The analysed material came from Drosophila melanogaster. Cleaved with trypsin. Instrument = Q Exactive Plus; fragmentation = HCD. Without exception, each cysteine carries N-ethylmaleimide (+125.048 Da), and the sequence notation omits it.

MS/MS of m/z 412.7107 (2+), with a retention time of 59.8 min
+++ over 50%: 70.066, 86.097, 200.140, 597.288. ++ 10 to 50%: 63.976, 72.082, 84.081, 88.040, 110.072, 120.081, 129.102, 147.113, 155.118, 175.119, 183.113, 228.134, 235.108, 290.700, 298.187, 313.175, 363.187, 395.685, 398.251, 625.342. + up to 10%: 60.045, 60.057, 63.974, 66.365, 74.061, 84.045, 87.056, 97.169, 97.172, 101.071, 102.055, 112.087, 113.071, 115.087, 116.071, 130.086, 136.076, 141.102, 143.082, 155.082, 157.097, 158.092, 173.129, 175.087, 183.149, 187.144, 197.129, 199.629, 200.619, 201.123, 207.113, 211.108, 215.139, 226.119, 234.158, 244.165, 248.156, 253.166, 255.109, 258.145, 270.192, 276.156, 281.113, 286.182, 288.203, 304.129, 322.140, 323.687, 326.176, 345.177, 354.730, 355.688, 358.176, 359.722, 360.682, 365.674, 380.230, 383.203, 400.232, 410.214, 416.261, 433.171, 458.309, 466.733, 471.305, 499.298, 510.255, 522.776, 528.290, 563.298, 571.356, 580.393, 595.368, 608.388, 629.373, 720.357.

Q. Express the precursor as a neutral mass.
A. First m/z − 1.00728, then × 2: 823.407 Da.

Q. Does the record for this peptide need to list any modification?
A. Nope.

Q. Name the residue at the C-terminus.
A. Lysine, symbol K.

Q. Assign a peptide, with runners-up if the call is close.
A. NISFSEK (0.99)

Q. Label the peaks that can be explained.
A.
y1+	147.113
y2+	276.156
y3+	363.187
y4+	510.255
y5+	597.288
y6++	355.688
b2+	228.134
y1-H2O+	129.102
y1-NH3+	130.086
y2-H2O+	258.145
y3-H2O+	345.177
b2-NH3+	211.108
a1+	87.056
a2+	200.140
internal SFS-H2O	304.129
internal SFS	322.140
immonium S	60.045
immonium E-H2O	84.045
immonium K-NH3	84.081
immonium L/I	86.097
immonium E	102.055
immonium F	120.081

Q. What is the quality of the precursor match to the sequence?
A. The m/z calculates to 412.7111, so the error is -0.9 ppm.

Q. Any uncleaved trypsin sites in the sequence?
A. Zero.